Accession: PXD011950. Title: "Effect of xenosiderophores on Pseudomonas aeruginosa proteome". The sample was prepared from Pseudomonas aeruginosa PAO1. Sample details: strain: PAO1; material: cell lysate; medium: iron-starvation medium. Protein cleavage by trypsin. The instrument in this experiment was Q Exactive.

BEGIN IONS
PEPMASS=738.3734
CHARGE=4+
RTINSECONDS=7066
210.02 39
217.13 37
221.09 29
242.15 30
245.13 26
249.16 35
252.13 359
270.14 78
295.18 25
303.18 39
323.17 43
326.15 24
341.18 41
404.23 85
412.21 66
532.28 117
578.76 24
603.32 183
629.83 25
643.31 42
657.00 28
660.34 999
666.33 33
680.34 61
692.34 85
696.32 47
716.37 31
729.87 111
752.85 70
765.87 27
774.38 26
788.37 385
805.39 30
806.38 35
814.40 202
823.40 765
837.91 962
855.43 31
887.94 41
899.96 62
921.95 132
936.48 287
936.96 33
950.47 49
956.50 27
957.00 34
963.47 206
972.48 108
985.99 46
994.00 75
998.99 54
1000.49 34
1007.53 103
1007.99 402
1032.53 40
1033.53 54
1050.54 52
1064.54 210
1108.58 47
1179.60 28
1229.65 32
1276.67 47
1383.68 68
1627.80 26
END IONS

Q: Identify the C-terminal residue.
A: R = arginine.

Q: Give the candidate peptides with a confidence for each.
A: TDTRIERDSMGELAVPATALYGAQTQR
Probability correct: 99%

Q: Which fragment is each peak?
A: 303.18 = y2, 404.23 = y3, 532.28 = y4, 603.32 = y5, 660.34 = y6, 823.40 = y7, 412.21 = y7++, 936.48 = y8, 1007.53 = y9, 1108.58 = y10, 1179.60 = y11, 1276.67 = y12, 950.47 = y26+++, 716.37 = b6, 696.32 = b12++, 752.85 = b13++, 788.37 = b14++, 837.91 = b15++, 921.95 = b17++, 972.48 = b18++, 1007.99 = b19++, 1064.54 = b20++, 643.31 = y6-NH3, 805.39 = y7-H2O, 806.38 = y7-NH3, 629.83 = y12-H2O++, 855.43 = b7-NH3, 963.47 = b18-H2O++, 998.99 = b19-H2O++, 221.09 = internal YG, 252.13 = internal PAT-H2O, 270.14 = internal PAT, 341.18 = internal PATA

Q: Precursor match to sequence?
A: Compared with the calculated m/z (738.3726), the error amounts to +1.0 ppm.

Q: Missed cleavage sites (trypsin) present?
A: 2 altogether: after R4 and R7.

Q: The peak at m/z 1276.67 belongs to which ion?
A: What appears at m/z 1276.67 is y12, namely the last 12 residues (PATALYGAQTQR), charge 1+.